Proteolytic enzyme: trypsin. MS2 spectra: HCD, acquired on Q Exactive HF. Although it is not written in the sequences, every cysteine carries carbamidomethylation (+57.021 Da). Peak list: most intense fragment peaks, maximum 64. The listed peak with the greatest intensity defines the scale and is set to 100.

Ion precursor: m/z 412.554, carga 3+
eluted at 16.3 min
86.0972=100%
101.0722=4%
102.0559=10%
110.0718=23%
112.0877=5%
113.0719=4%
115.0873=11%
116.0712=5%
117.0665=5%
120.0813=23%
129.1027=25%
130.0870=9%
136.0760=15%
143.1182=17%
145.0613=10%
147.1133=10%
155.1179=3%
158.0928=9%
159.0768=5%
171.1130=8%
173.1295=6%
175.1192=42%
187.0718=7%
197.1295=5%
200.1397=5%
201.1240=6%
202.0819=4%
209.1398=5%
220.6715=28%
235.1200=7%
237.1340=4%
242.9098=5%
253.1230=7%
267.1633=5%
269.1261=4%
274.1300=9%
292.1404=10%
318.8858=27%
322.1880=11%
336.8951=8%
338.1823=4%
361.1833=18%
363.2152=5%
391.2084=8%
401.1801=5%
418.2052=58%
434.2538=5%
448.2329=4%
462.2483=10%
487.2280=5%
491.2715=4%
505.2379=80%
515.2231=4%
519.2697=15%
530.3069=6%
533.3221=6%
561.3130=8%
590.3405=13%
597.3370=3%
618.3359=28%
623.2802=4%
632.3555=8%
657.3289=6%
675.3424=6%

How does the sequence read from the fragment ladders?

The precursor has m/z 412.554 and charge 3+, which gives a neutral mass of 1234.640 Da.

The y ladder begins at 19.018 (water plus a proton) and is read from the C-terminus:
y1 175.1192: +156.1014 = R
y? 361.1833: +186.0641 = tentatively W, or A + D, or E + G, order unknown
y? 418.2052: +57.0219 = G
y? 505.2379: +87.0327 = S
y? 675.3424: +170.1045 = tentatively A + V, or G + L/I, order unknown
What is left from the last y ion to MH+: 560.31 = an unassigned stretch

b-ion ladder, read starting at the N-terminus, from a single proton (1.007):
b? 292.1404: +291.1331 = tentatively Q + Y, order unknown
b? 391.2084: +99.0680 = V
b? 462.2483: +71.0399 = A
b? 561.3130: +99.0647 = V
b? 618.3359: +57.0229 = G

Between the cleavages of b 618.3359 and y 505.2379, by the precursor mass: 113.08 = L/I

Combined: <gap 291.1331>VAVGLSG<gap 186.0641>R. These steps give only the mass of each gap. Read L as L or I.

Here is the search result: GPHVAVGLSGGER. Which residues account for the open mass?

GPH weighs 291.133, for the gap of 291.1331.
GE weighs 186.064, for the gap of 186.0641.
Whole peptide: calculated 1234.642 Da, measured 1234.640.

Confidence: secure
Matched peaks: 175.1192: y(1) | 361.1833: y(3) | 418.2052: y(4) | 505.2379: y(5) | 253.1230: y(5)++ | 675.3424: y(7) | 292.1404: b(3) | 391.2084: b(4) | 462.2483: b(5) | 561.3130: b(6) | 618.3359: b(7) | 158.0928: y(1)-NH3 | 401.1801: y(4)-NH3 | 487.2280: y(5)-H2O | 657.3289: y(7)-H2O | 274.1300: b(3)-H2O | 363.2152: a(4) | 434.2538: a(5) | 533.3221: a(6) | 590.3405: a(7) | 117.0665: internal-SG-CO | 143.1182: internal-VA-CO | 145.0613: internal-SG | 159.0768: internal-GE-CO | 171.1130: internal-VA | 173.1295: internal-LS-CO | 187.0718: internal-GE | 201.1240: internal-LS | 202.0819: internal-SGG | 209.1398: internal-HV-CO | 235.1200: internal-PH | 237.1340: internal-HV | 86.0972: imm. L/I | 102.0559: imm. E | 110.0718: imm. H | 112.0877: imm. R-NH3